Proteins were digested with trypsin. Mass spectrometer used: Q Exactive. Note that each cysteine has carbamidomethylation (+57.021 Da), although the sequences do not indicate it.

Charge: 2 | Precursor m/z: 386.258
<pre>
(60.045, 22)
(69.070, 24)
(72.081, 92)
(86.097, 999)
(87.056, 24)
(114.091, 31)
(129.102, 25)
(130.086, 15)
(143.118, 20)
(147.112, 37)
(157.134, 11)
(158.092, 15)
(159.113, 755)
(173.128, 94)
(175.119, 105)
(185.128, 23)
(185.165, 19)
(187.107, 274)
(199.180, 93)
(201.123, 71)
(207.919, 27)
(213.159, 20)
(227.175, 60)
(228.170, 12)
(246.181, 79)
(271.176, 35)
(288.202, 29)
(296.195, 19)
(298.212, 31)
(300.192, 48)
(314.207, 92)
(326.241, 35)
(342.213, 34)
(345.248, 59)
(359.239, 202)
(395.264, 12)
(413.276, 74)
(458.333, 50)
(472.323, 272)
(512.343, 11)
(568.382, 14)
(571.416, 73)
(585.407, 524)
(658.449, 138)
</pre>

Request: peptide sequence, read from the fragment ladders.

The precursor, m/z 386.258 with charge state 2+, has neutral mass 770.501 Da.

The y-ion series, read from the C-terminus, with a start of 19.018 (water plus a proton):
y1 175.119: +156.101 = R
y2 288.202: +113.083 = L/I
y3 359.239: +71.037 = A
y4 472.323: +113.084 = L/I
y5 585.407: +113.084 = L/I
The gap from the last y ion to the whole peptide (MH+) is 186.10, which corresponds to a gap that fits S + V (order open)

b series, N-terminal residue first, counted from a proton (1.007):
b2 187.107: +186.100 = a gap that fits S + V (order open)
b3 300.192: +113.085 = L/I
b4 413.276: +113.084 = L/I
Last b ion to whole peptide (MH+, less water): 340.22 = an unassigned stretch

That gives (186.100 Da)LLALR; these steps do not settle the rest. Mass does not tell L from I, so L stands for either.

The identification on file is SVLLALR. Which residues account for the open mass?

186.100: SV, 186.100 by calculation
Its calculated mass is 770.501 Da, and the precursor gives 770.501.

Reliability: 0.99
Peak annotations:
175.12,y1
288.20,y2
359.24,y3
472.32,y4
585.41,y5
187.11,b2
300.19,b3
413.28,b4
158.09,y1-NH3
271.18,y2-NH3
342.21,y3-NH3
568.38,y5-NH3
395.26,b4-H2O
60.05,a1
159.11,a2
157.13,LA-CO internal
185.13,LA internal
185.17,VL-CO internal
199.18,LL-CO internal
213.16,VL internal
227.18,LL internal
298.21,LLA internal
326.24,VLL internal
72.08,imm(V)
86.10,imm(L/I)
Likely interfering peptide: ISLIVVK (2+, m/z 386.27): y1 147.11, b2 201.12, y2 246.18, b3 314.21, y3 345.25, y4 458.33, y5 571.42, y6 658.45